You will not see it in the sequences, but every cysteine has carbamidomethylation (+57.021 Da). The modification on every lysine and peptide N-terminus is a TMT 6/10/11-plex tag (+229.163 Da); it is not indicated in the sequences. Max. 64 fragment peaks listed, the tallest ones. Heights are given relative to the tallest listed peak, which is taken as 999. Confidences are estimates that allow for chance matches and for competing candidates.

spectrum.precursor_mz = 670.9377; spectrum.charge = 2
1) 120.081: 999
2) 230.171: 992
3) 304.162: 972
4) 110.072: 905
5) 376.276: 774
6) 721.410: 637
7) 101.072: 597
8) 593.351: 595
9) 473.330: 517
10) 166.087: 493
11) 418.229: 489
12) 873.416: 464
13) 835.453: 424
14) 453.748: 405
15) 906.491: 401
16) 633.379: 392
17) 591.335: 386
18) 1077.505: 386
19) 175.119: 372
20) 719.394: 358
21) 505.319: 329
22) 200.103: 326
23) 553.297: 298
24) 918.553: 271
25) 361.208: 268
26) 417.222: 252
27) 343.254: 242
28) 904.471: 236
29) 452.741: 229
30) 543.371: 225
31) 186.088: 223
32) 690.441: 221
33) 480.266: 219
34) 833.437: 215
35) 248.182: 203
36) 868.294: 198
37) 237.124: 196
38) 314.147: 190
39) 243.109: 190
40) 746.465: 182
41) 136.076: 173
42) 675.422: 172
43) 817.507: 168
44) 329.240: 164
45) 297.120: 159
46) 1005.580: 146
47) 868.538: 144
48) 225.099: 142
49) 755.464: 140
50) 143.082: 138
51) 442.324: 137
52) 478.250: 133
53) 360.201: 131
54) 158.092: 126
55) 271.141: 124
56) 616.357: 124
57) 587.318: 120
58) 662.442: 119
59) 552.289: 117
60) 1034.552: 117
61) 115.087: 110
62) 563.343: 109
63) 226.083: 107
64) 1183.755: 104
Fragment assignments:
mz,ion
376.276,y1+
473.330,y2+
343.254,b1+
755.464,b6+
868.538,b7+
230.171,tag ion
Interpretation: LAGGLNLPK, 0.90
PTMs: only the fixed ones
Monoisotopic mass: 1339.8593 Da
Precursor mass error: +1.1 ppm
Share of listed intensity explained: 14%
Species: Rattus norvegicus
Observed mass: 1339.861 Da
Stretches of unproven order: A2-N6

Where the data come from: Taxon: Rattus norvegicus. enzyme=trypsin. Spectra were acquired by HCD fragmentation; the instrument was Q Exactive HF.